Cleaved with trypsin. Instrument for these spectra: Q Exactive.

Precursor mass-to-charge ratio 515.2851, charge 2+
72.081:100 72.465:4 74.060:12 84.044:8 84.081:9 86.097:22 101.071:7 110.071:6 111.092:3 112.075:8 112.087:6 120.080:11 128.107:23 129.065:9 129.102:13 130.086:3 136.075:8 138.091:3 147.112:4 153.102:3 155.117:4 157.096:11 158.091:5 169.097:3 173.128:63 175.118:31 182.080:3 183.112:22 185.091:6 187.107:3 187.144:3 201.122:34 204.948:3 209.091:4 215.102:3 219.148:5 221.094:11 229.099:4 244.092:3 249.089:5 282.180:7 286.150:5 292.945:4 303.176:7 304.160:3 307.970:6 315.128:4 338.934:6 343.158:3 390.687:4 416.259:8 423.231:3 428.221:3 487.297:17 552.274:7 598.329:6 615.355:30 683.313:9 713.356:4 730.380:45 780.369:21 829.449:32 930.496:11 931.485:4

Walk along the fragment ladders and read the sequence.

At charge 2+, a precursor m/z of 515.2851 gives a neutral mass of 1028.556 Da.

Reading from the C-terminal end, the y series starts at water plus a proton (19.018):
y1 175.118: +156.100 = R
y2 303.176: +128.058 = Q
y3 416.259: +113.083 = L/I
y4 487.297: +71.038 = A
y5 615.355: +128.058 = Q
y6 730.380: +115.025 = D
y7 829.449: +99.069 = V
y8 930.496: +101.047 = T
End of the y ladder to MH+: 99.07 = V

Assigned peptide VTVDQALQR, theoretical mass 1028.561 Da. Note that the steps do not separate L from I.

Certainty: confident, 99%
Marked peaks:
y1 175.118
y2 303.176
y3 416.259
y4 487.297
y5 615.355
y6 730.380
y7 829.449
y8 930.496
b2 201.122
y1-NH3 158.091
y2-NH3 286.150
y5-NH3 598.329
y6-NH3 713.356
b2-H2O 183.112
b3-H2O 282.180
a2 173.128
VD-CO internal 187.107
VD internal 215.102
DQ internal 244.092
DQA internal 315.128
VDQ internal 343.158
immonium V 72.081
immonium T 74.060
immonium Q-NH3 84.044
immonium L/I 86.097
immonium Q 101.071
immonium R-NH3 112.087